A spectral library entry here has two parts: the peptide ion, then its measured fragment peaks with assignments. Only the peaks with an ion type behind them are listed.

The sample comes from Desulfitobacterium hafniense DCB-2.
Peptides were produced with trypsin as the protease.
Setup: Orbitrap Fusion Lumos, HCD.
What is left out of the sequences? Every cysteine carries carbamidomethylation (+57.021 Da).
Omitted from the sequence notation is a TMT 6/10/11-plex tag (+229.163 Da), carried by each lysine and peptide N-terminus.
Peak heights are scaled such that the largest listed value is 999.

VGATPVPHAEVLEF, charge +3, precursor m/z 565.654
102.0558 : 100 (imm. E);
110.0722 : 84 (imm. H);
120.0818 : 779 (imm. F);
166.0876 : 662 (y1);
207.1257 : 219 (int(PH-CO));
209.1050 : 35 (int(HA));
215.1408 : 36 (int(LE-CO));
230.1721 : 160 (whole tag);
235.1209 : 383 (int(PH));
243.1359 : 37 (int(LE));
277.1206 : 245 (y2-H2O);
301.2465 : 42 (a1);
306.1586 : 102 (int(PHA));
329.2415 : 81 (b1);
338.1485 : 40 (int(HAE));
386.2636 : 55 (b2);
429.3063 : 32 (a3);
435.2022 : 216 (int(PHAE));
457.3012 : 148 (b3);
494.7969 : 282 (b8++);
530.3155 : 153 (b9++);
530.8170 : 175 (b9++ isotope);
534.2719 : 81 (int(PHAEV));
540.3390 : 118 (b4-H2O);
558.3497 : 366 (b4);
594.8373 : 363 (b10++);
595.3386 : 379 (b10++ isotope);
637.3920 : 42 (b5-H2O);
644.3716 : 72 (b11++);
726.4770 : 238 (a6);
754.4718 : 999 (b6)
Estimated probability: 99%